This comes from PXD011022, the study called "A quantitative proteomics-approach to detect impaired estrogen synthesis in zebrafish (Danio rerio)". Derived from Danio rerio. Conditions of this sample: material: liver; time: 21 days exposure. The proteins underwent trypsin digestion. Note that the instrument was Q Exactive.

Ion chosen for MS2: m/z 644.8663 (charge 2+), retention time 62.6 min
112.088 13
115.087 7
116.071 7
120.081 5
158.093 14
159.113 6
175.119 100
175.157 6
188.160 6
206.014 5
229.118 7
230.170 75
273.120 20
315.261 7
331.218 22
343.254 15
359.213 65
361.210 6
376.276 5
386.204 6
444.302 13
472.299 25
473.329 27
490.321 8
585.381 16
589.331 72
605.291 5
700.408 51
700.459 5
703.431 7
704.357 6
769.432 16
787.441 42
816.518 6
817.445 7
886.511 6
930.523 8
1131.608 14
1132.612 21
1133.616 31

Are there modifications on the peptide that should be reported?
Yes, the following: a TMT 6/10/11-plex tag on the N-terminus.

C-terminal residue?
The residue is arginine (R).

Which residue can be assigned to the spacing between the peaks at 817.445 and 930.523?
Difference 113.078, in line with leucine or isoleucine (L/I) (residue mass 113.084).

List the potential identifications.
[+229.1629]-EIIDSVLDR 0.99

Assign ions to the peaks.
{"112.09": "imm R-NH3", "158.09": "y1-NH3", "175.12": "y1", "229.12": "internal ID", "230.17": "tag ion", "273.12": "y2-NH3", "331.22": "a1", "359.21": "b1", "386.20": "y3-NH3", "444.30": "a2", "472.30": "b2", "585.38": "b3", "589.33": "y5", "700.41": "b4", "704.36": "y6", "769.43": "b5-H2O", "787.44": "b5", "817.45": "y7", "886.51": "b6", "930.52": "y8"}